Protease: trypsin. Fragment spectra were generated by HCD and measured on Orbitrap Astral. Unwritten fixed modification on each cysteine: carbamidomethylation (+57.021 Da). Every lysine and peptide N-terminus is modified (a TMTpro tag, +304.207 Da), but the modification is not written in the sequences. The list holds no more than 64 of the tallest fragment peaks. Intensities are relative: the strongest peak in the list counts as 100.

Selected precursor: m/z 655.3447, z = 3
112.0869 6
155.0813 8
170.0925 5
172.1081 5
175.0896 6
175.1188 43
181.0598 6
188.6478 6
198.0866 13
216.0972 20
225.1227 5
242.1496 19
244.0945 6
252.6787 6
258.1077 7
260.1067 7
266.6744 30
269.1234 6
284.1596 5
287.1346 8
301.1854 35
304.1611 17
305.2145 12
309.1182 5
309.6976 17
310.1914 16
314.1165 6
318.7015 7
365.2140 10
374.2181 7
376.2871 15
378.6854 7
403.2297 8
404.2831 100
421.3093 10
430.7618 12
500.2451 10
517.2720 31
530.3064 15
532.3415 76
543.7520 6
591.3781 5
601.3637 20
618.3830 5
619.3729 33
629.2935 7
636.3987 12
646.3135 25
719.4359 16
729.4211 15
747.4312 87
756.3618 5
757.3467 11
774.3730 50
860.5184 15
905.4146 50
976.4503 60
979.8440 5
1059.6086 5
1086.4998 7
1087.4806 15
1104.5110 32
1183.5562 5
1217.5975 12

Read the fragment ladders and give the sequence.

For the precursor at m/z 655.3447 in charge state 3+, the neutral mass is 1963.012 Da.

The y series is read from the C-terminus and starts from water plus a proton (19.018):
y1 175.1188: +156.1010 = R
y2 304.1611: +129.0423 = E
y3 403.2297: +99.0686 = V
y4 517.2720: +114.0423 = N
y5 646.3135: +129.0415 = E
y6 774.3730: +128.0595 = Q
y7 905.4146: +131.0416 = M
y8 976.4503: +71.0357 = A
y9 1104.5110: +128.0607 = Q
y10 1217.5975: +113.0865 = L/I
Final y -> MH+: 746.42 = an unassigned stretch

b series from the N-terminal end, starting value H+ (1.007):
b1 404.2831: +403.2758 = V with the terminal +304.21
b2 532.3415: +128.0584 = Q
b3 619.3729: +87.0314 = S
b4 747.4312: +128.0583 = Q
b5 860.5184: +113.0872 = L/I
b7 1059.6086: +199.0902 = perhaps A + Q (order unknown)

Matched peptide: VQSQLQAMQENVER. Calculated mass: 1963.012 Da. Note that the steps do not separate L from I.

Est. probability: 99%
Annotated peaks:
112.0869  R-17 immonium
175.1188  y1
198.0866  internal-QS-18
216.0972  internal-QS
242.1496  internal-QL
244.0945  internal-EN
258.1077  internal-QE
260.1067  internal-MQ
287.1346  y2-17
304.1611  y2
305.2145  tag ion
376.2871  a1
378.6854  y6-18(2+)
403.2297  y3
404.2831  b1
500.2451  y4-17
517.2720  y4
532.3415  b2
543.7520  y9-18(2+)
591.3781  a3
601.3637  b3-18
619.3729  b3
629.2935  y5-17
646.3135  y5
719.4359  a4
729.4211  b4-18
747.4312  b4
756.3618  y6-18
757.3467  y6-17
774.3730  y6
860.5184  b5
905.4146  y7
976.4503  y8
1059.6086  b7
1086.4998  y9-18
1087.4806  y9-17
1104.5110  y9
1217.5975  y10